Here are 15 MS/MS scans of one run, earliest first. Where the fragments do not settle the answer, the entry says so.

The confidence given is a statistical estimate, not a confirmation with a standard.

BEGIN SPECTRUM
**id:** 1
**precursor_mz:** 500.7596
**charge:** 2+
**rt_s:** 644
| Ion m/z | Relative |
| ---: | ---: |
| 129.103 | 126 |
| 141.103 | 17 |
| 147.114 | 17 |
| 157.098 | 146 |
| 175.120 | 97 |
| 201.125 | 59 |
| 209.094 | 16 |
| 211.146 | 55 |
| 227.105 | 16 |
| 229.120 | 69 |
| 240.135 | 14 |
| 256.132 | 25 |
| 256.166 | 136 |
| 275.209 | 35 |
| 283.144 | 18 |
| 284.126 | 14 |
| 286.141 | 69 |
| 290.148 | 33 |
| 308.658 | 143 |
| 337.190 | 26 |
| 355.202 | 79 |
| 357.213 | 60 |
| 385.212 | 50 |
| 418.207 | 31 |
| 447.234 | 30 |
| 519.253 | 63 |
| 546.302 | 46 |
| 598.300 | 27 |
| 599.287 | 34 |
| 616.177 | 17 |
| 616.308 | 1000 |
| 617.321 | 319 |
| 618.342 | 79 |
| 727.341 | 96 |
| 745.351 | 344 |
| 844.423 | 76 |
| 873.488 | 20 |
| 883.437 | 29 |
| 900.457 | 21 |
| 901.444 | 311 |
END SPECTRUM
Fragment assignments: y1 +R (175.12), y2 +D (290.15), y3 +Q (418.21), y4 +T (519.25), y5 +P (616.31), y5^2 (308.66), y6 +E (745.35), y7 +V (844.42), y8 +G (901.44), b2 +VG (157.10), b3 +V (256.17), b4 +E (385.21), y5-H2O (598.30), y5-NH3 (599.29), y6-H2O (727.34), y8-H2O (883.44), a2 (129.10), a4 (357.21), int VE-CO (201.13), int EP-H2O (209.09), int EP (227.11), int VE (229.12), int GVE (286.14)
Potential peptides:
  VGVEPTQDR, probability 99%
PTMs: none
Explained intensity: 78%
Cleavages seen: 8 of 8
Source protein: YicC family protein (C3Y92_05495, A0A4P6HIS1)
Location: 198-206
Order not shown by the fragments: none

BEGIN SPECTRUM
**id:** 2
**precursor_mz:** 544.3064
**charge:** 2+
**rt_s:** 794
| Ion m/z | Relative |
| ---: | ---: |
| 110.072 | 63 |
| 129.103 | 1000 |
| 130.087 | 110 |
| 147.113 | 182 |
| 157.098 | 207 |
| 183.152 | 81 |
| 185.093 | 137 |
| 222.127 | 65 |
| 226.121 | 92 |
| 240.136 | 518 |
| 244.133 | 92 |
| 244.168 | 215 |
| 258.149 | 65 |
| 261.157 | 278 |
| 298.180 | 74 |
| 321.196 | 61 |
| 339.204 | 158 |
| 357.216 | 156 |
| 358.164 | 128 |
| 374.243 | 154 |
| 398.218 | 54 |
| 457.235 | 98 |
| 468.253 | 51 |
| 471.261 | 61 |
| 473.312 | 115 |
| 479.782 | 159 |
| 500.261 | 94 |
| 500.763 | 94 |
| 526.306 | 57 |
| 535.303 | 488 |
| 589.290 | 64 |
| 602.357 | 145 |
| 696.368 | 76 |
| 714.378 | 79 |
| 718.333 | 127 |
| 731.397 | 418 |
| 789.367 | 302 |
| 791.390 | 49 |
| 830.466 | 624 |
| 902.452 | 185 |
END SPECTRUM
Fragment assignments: y1 +K (147.11), y2 +N (261.16), y3 +L (374.24), y4 +V (473.31), y5 +E (602.36), y6 +E (731.40), y7 +V (830.47), y8^2 +K (479.78), b2 +EK (258.15), b3 +V (357.22), b6 +EEV (714.38), b8^2 +LN (471.26), y1-H2O (129.10), y1-NH3 (130.09), y2-NH3 (244.13), b2-H2O (240.14), b3-H2O (339.20), b4-H2O (468.25), b6-H2O (696.37), prec-H2O^2 (535.30), int VEE (358.16), int VEEV (457.24)
Potential peptides:
  EKVEEVLNK, probability 99%
PTMs: none
Explained intensity: 72%
Cleavages seen: 8 of 8
Order not shown by the fragments: none

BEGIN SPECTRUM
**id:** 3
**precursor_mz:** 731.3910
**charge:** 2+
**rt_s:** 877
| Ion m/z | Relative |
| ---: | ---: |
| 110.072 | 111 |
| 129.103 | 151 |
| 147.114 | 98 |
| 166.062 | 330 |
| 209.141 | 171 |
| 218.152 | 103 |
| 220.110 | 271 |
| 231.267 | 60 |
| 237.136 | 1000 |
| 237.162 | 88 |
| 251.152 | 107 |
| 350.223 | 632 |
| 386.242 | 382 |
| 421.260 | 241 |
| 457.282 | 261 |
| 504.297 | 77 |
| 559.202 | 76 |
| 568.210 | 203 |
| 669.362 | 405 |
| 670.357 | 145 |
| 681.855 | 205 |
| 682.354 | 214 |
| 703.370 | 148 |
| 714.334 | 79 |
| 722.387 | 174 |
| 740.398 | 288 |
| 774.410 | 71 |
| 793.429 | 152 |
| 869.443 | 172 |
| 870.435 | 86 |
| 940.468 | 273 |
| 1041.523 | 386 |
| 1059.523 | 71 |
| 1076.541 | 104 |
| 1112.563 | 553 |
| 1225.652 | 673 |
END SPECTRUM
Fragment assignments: y1 +K (147.11), y2 +A (218.15), y4 +PA (386.24), y5 +A (457.28), y7 +PD (669.36), y8 +A (740.40), y9 +E (869.44), y10 +A (940.47), y11 +T (1041.52), y12 +A (1112.56), y13 +L (1225.65), y14^2 +H (681.86), b2 +VH (237.14), b3 +L (350.22), b4 +A (421.26), b7 +TAE (722.39), b8 +A (793.43), b11 +PDA (1076.54), y1-H2O (129.10), b5-H2O (504.30), a2 (209.14), int HL (251.15), immonium H (110.07), y14^2 isotope (682.35)
Potential peptides:
  VHLATAEAPDAPAAK, probability 99%
PTMs: none
Explained intensity: 81%
Cleavages seen: 12 of 14
Source protein: Putative nickel insertion protein (larC, A0A4P6HIT6)
Location: 318-332
Order not shown by the fragments: P9-D10, P12-A13

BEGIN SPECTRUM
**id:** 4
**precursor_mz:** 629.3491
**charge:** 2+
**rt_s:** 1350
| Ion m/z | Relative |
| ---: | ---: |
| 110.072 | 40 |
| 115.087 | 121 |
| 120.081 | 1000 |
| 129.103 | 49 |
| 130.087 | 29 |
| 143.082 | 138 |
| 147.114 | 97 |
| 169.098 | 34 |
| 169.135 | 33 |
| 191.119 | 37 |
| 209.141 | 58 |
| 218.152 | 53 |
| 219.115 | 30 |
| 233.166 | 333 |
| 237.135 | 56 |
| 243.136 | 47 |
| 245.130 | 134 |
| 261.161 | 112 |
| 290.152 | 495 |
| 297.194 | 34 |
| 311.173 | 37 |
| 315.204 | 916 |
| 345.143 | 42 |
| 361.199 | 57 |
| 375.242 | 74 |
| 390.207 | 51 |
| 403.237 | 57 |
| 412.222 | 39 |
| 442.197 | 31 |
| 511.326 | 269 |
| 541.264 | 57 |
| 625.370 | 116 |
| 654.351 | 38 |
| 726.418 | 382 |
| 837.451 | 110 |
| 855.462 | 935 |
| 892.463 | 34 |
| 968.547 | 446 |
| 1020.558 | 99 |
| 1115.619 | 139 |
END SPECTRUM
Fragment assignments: y1 +K (147.11), y2 +A (218.15), y3 +P (315.20), y5 +PV (511.33), y6 +N (625.37), y7 +T (726.42), y8 +E (855.46), y9 +I (968.55), y10 +F (1115.62), b2 +AA (143.08), b3 +F (290.15), b4 +I (403.24), y1-H2O (129.10), y1-NH3 (130.09), y3-H2O (297.19), y8-H2O (837.45), a2 (115.09), a4 (375.24), int PA (169.10), int AF-CO (191.12), int AF (219.12), int FI-CO (233.17), int IE (243.14), int FI (261.16), int NPV (311.17), int ETN (345.14), int FIE (390.21), int TNPV (412.22), int ETNP (442.20), immonium F (120.08)
Potential peptides:
  AAFIETNPVPAK, probability 99%
PTMs: none
Explained intensity: 91%
Cleavages seen: 9 of 11
Source protein: 4-hydroxy-tetrahydrodipicolinate synthase (dapA, A0A4P6HPH8)
Location: 243-254
Order not shown by the fragments: P8-V9

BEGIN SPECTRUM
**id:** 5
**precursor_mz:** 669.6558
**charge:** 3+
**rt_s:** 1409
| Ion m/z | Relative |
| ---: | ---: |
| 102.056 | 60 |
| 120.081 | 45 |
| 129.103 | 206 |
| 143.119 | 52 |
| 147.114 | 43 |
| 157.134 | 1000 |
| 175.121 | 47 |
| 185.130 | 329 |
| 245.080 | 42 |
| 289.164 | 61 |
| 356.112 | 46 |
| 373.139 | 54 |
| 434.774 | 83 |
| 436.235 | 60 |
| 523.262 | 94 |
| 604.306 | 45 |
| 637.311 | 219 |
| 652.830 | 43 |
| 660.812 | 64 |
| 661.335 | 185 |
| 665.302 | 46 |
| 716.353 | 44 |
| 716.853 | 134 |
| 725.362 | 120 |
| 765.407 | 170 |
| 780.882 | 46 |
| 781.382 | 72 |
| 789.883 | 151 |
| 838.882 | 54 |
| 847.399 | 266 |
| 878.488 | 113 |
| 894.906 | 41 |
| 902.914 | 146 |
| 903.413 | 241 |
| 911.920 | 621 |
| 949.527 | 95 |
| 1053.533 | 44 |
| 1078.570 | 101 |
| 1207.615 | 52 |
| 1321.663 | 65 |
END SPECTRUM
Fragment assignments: y1 +R (175.12), y3 +GG (289.16), y4 +F (436.24), y5 +S (523.26), y6 +N (637.31), y7 +K (765.41), y8 +L (878.49), y9 +A (949.53), y10 +E (1078.57), y11 +E (1207.62), y11^2 (604.31), y12 +N (1321.66), y12^2 (661.34), y13^2 +Q (725.36), y14^2 +E (789.88), y15^2 +D (847.40), y16^2 +E (911.92), b2 +AI (185.13), y13-H2O^2 (716.35), y13-NH3^2 (716.85), y14-H2O^2 (780.88), y15-NH3^2 (838.88), y16-H2O^2 (902.91), y16-NH3^2 (903.41), a2 (157.13), int ED (245.08), int DEQ (373.14), immonium E (102.06), immonium F (120.08), y14-H2O^2 isotope (781.38)
Potential peptides:
  AIEDEQNEEALKNSFGGR, probability 99%
PTMs: none
Explained intensity: 88%
Cleavages seen: 15 of 17
Source protein: Ferrous iron transport protein B (feoB, A0A4P6HNW3)
Location: 587-604
Order not shown by the fragments: A1-I2

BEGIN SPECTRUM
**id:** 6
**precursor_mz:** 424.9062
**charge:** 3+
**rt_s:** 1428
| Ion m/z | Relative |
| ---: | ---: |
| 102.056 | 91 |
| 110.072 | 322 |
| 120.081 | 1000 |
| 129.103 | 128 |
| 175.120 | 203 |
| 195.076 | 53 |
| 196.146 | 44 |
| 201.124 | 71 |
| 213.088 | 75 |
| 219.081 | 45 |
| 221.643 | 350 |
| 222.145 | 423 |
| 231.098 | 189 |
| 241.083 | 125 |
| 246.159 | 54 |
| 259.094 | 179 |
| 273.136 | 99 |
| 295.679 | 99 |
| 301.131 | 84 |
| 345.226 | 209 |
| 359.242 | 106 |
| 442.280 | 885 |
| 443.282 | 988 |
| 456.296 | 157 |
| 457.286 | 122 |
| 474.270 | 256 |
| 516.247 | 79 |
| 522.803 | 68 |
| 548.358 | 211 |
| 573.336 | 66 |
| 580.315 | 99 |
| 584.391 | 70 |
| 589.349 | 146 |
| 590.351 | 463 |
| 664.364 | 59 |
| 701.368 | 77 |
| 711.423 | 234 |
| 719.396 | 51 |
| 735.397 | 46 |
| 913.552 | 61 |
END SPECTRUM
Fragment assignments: y1 +R (175.12), y2 +A (246.16), y3 +L (359.24), y4 +P (456.30), y5 +K (584.39), y8 +SLE (913.55), y9^2 +M (522.80), y10^2 +D (580.32), a2 (201.12), immonium E (102.06)
Potential peptides:
  LDMSLEKPLAR, probability 90%
PTMs: none
Explained intensity: 12%
Cleavages seen: 8 of 10
Source protein: Uncharacterized protein (C3Y92_16120, A0A4P6HN55)
Location: 91-101
Order not shown by the fragments: S4-E6

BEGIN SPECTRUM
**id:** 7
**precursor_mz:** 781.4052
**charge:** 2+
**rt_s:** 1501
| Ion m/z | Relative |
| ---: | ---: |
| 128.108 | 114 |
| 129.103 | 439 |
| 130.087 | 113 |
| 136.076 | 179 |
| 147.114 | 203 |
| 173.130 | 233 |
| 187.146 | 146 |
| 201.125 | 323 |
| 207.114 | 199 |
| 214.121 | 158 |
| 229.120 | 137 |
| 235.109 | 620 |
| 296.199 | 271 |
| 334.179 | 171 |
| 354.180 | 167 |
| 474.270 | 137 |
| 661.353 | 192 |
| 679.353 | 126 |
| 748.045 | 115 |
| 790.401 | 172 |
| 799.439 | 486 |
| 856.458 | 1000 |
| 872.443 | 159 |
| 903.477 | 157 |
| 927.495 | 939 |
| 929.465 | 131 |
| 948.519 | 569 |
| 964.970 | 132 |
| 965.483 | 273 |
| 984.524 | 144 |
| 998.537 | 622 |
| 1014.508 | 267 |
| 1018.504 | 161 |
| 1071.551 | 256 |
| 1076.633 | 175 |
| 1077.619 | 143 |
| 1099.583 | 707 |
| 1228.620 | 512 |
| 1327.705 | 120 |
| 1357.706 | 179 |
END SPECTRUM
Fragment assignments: y4 (474.27), y7 +PEV (799.44), y8 +G (856.46), y9 +A (927.50), y10 +A (998.54), y11 +T (1099.58), y12 +E (1228.62), y13 +V (1327.71), b2 +YA (235.11), b3 +V (334.18), a2 (207.11), int VE-CO (201.13), int VE (229.12), immonium Y (136.08)
Potential peptides:
  YAVETAAGPEVGLER, probability 99%
PTMs: none
Explained intensity: 54%
Cleavages seen: 8 of 14
Source protein: Two-component system response regulator (C3Y92_18370, A0A4V0YRE8)
Location: 27-41
Order not shown by the fragments: Y1-A2, P9-V11, G12-R15

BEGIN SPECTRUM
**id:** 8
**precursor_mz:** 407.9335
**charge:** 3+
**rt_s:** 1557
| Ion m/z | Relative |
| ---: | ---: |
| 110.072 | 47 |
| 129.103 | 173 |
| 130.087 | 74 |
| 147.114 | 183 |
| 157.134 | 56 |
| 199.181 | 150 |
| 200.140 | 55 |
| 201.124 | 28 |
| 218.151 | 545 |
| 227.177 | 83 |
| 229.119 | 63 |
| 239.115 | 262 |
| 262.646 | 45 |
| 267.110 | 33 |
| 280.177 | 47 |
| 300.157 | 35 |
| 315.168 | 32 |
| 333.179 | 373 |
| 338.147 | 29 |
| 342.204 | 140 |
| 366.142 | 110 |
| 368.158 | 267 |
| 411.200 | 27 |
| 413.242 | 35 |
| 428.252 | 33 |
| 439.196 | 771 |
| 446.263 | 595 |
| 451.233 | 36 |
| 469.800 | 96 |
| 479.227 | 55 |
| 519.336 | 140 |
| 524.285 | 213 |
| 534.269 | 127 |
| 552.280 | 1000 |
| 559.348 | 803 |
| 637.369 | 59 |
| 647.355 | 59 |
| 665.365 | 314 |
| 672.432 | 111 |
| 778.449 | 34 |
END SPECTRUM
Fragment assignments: y9^2 (469.80), y10^2 +V (519.34), a2 (157.13)
Potential peptides:
  ALVGLVRPLGAR, probability 60%
Looks chimeric with: THEALILLDAK/3 at m/z 408.57, with y1 (147.11), y2 (218.15), b2 (239.12), y3 (333.18), b3 (368.16), b4 (439.20), y4 (446.26), b5 (552.28), y5 (559.35), b6 (665.37), y6 (672.43), b7 (778.45)

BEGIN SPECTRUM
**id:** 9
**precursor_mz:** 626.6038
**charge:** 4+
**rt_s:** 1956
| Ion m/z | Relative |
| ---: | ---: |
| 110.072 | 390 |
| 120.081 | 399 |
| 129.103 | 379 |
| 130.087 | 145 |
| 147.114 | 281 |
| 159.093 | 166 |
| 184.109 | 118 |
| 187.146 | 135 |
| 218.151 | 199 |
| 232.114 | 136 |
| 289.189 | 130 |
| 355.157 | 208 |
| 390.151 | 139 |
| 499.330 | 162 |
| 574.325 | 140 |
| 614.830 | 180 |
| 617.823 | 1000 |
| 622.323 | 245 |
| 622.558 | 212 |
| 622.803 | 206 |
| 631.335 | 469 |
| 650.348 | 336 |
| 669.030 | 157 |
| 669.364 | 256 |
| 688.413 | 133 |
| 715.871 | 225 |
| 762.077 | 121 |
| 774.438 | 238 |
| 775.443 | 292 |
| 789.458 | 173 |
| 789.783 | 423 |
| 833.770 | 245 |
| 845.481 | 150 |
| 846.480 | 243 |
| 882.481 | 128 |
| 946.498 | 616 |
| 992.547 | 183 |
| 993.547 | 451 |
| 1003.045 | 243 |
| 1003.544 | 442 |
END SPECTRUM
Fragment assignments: y1 +K (147.11), y2 +A (218.15), y3 +A (289.19), y5 +PL (499.33), b7^2 (355.16), b18^2 (946.50), b18^3 (631.34), b19^2 +I (1003.05), b19^3 (669.03), y1-H2O (129.10), y1-NH3 (130.09), immonium H (110.07), immonium F (120.08), b19^3 isotope (669.36), b19^2 isotope (1003.54)
Potential peptides:
  HGGDRADLTIVRVPGAFEIPLAAK, probability 90%
PTMs: none
Explained intensity: 43%
Cleavages seen: 6 of 23
Source protein: 6,7-dimethyl-8-ribityllumazine synthase (ribH, A0A4P6I4W3)
Location: 44-67
Order not shown by the fragments: H1-D7, L8-E18, P20-L21
Looks chimeric with: QMFASLLEQGK/2 at m/z 626.33, with y5 (574.33), y7 (774.44), y8 (845.48), y9 (992.55)

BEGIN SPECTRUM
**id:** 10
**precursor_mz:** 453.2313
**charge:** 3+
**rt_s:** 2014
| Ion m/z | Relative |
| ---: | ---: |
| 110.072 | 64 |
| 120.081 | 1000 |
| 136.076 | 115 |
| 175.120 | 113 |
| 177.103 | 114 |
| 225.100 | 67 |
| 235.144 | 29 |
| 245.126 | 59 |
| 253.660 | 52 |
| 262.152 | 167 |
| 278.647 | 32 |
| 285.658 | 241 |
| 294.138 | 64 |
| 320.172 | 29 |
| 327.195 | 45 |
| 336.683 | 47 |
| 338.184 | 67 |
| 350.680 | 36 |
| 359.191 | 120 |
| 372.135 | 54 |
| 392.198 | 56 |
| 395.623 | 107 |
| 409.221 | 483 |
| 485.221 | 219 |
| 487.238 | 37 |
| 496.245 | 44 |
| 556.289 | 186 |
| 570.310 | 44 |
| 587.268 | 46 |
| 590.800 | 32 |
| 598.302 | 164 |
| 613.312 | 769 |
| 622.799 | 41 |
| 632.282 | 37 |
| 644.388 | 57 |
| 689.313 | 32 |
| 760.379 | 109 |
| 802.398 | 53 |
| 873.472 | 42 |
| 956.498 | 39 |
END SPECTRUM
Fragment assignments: y1 +R (175.12), y2 +S (262.15), y3 +F (409.22), y4 +F (556.29), y4^2 (278.65), y5 +G (613.31), y6 +F (760.38), y7 +L (873.47), y10^2 +SHM(+15.99) (622.80), b3 +LSH (338.18), b4 +M(+15.99) (485.22), b5 +L (598.30), b7 +FG (802.40), y2-NH3 (245.13), y3-NH3 (392.20), y8-CH4SO (956.50), y10-CH4SO^2 (590.80), b3-H2O (320.17), a5 (570.31), int SH (225.10), int SHM(+15.99) (372.14), immonium H (110.07), immonium F (120.08)
Potential peptides:
  LSHM(+15.99)LFGFFSR, probability 99%
PTMs: oxidation on M4
Explained intensity: 76%
Cleavages seen: 9 of 10
Source protein: Nitrate reductase (C3Y92_01875, A0A4P6HHU4)
Location: 193-203
Order not shown by the fragments: S2-H3

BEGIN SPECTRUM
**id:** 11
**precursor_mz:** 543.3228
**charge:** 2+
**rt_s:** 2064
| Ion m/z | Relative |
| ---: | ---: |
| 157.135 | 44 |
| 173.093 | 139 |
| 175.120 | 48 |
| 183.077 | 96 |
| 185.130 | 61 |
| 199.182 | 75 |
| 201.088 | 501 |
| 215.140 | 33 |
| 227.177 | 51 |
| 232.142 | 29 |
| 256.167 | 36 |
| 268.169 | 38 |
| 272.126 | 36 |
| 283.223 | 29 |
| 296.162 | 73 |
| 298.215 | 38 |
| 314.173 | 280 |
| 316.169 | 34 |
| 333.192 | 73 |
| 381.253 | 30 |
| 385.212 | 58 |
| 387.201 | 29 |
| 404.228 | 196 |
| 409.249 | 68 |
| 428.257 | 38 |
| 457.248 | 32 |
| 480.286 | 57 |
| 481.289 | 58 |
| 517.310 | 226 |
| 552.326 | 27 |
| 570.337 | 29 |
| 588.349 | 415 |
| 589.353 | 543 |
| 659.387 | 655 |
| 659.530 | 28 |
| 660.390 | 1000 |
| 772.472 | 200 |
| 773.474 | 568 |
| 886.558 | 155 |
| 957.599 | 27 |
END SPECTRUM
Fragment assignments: y1 +R (175.12), y2 +G (232.14), y3 +T (333.19), y4 +A (404.23), y5 +L (517.31), y6 +A (588.35), y7 +A (659.39), y8 +L (772.47), b2 +EA (201.09), b3 +L (314.17), y4-NH3 (387.20), y6-H2O (570.34), b2-H2O (183.08), b3-H2O (296.16), b4-H2O (409.25), b5-H2O (480.29), a2 (173.09), int AL-CO (157.14), int AL (185.13), int LL-CO (199.18), int LL (227.18), int LAA (256.17), int ALL (298.22)
Potential peptides:
  EALLAALATGR, probability 99%
PTMs: none
Explained intensity: 56%
Cleavages seen: 9 of 10
Source protein: Histidine kinase (C3Y92_01650, A0A4P6HG38)
Location: 304-314
Order not shown by the fragments: E1-A2

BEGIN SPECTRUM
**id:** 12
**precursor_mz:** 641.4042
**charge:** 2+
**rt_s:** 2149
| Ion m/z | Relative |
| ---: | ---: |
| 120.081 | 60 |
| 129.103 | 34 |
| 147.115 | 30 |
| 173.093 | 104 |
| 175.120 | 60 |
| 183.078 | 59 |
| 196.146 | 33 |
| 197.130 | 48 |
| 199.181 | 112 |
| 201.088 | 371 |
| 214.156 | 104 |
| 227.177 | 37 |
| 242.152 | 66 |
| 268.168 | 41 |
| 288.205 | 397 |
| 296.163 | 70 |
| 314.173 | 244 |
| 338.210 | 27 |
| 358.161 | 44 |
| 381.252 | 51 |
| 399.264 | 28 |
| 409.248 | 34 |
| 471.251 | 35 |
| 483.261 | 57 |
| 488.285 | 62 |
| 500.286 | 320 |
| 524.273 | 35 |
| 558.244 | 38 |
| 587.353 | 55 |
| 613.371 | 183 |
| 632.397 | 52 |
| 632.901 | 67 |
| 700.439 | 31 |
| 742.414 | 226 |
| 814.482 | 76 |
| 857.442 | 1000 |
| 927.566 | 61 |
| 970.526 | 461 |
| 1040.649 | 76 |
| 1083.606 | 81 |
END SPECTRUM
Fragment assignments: y1 +K (147.12), y5 (488.29), y6 +V (587.35), y7 +L (700.44), y8 +N (814.48), y9 +L (927.57), y10 +L (1040.65), b2 +QI (242.15), y1-H2O (129.10), b3-NH3 (338.21), a2 (214.16), prec-H2O^2 (632.40), prec-H2O^2 isotope (632.90)
Potential peptides:
  QILLNLVGNAVK, probability 90%
PTMs: none
Explained intensity: 15%
Cleavages seen: 7 of 11
Order not shown by the fragments: Q1-I2, G8-V11
Looks chimeric with: EALIDEIPDIR/2 at m/z 642.35, with y1 (175.12), b2 (201.09), y2 (288.21), b3 (314.17), y4 (500.29), y5 (613.37), y6 (742.41), y7 (857.44), y8 (970.53), y9 (1083.61)

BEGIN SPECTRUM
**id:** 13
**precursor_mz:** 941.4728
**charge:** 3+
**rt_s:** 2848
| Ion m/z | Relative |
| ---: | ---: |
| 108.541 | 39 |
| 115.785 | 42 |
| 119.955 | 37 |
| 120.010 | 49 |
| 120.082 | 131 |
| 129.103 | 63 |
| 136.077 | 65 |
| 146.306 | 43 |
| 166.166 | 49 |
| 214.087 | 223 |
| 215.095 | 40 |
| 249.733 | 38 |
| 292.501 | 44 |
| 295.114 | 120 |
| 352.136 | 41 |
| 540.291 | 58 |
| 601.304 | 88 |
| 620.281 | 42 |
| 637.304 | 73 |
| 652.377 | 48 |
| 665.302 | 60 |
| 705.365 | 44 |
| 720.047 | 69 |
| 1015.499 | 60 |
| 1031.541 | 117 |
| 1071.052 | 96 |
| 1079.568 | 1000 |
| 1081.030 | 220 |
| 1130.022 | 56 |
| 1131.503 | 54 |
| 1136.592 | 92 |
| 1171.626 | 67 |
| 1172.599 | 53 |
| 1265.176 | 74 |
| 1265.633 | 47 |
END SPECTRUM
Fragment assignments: y6 (652.38), y19^2 (1079.57), y21^2 +AL (1171.63), b2 +FM(+15.99) (295.11), b3 +G (352.14), b6 +EAL (665.30), y1-H2O (129.10), y19-NH3^2 (1071.05), b6-CH4SO (601.30), a6 (637.30), immonium F (120.08), immonium Y (136.08)
Potential peptides:
  FM(+15.99)GEALPPVSAFMTQDRYLLGTFSK, probability 60%

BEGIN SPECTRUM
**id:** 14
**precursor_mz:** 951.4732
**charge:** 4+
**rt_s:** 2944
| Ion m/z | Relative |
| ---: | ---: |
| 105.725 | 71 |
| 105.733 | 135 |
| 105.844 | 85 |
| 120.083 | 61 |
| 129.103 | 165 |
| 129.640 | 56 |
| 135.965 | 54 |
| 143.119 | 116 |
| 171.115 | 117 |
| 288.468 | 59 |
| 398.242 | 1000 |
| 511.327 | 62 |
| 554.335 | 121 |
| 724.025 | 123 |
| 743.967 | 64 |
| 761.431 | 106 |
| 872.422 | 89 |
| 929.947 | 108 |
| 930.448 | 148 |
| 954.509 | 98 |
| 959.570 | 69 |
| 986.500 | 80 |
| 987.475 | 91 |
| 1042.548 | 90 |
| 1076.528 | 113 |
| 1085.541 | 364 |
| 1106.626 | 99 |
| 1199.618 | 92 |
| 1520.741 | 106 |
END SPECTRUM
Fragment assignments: y7 (761.43), y10 +SGH (1042.55), y17^2 (872.42), y18^2 +D (929.95), y19^2 +I (986.50), y21^2 +PT (1085.54), y21^3 (724.03), b2 +AV (171.12), b15 (1520.74), y1-H2O (129.10), y21-H2O^2 (1076.53), a2 (143.12), immonium F (120.08), y18^2 isotope (930.45)
Potential peptides:
  AVESPDGFYLVVEGGLPTIDGGNWGMVSGHPMLATTK, probability 60%

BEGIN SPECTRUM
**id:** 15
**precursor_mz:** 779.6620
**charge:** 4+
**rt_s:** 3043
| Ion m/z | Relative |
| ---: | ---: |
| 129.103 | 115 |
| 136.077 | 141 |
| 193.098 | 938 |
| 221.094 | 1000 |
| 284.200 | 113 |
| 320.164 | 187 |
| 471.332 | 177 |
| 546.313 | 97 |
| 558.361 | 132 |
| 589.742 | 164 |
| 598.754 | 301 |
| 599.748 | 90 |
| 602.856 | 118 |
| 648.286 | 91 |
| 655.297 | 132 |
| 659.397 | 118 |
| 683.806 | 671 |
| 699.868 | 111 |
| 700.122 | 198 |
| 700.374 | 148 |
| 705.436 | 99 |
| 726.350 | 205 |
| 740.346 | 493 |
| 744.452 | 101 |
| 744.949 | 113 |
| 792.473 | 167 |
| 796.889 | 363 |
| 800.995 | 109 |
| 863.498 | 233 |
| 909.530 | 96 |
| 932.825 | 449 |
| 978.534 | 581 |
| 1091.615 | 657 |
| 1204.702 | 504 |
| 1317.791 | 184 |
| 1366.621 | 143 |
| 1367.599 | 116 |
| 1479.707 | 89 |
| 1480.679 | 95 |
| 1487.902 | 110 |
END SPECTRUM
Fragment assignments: y4 (471.33), y5 +S (558.36), y6 +F (705.44), y7 +S (792.47), y8 +A (863.50), y9 +D (978.53), y10 +L (1091.62), y10^2 (546.31), y11 +L (1204.70), y11^2 (602.86), y12 +I (1317.79), y12^2 (659.40), y14 +GL (1487.90), y14^2 (744.45), y15^2 +I (801.00), y26^3 (932.83), y26^4 (699.87), b2 +GY (221.09), b3 +V (320.16), y1-H2O (129.10), a2 (193.10), int IGL (284.20), immonium Y (136.08), y26^4 isotope (700.12), y26^4 2nd isotope (700.37), y14^2 isotope (744.95)
Potential peptides:
  GYVPADMHEGLESEIGLILLDASFSPVKK, probability 90%
PTMs: none
Explained intensity: 69%
Cleavages seen: 13 of 28
Source protein: DNA-directed RNA polymerase subunit alpha (rpoA, A0A4P6HMG9)
Location: 161-189
Order not shown by the fragments: G1-Y2, P4-E14, G16-L17, P26-K29

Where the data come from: Experimental condition: material: cells; genotype: wild type; treatment: electron donor: methanol; dose: 20 mM; medium: sulfate basal medium with cobalt and vitamin B12; time: mid-exponential phase. The proteins underwent trypsin digestion. MS instrument: Orbitrap Exploris 480 | fragmentation: HCD.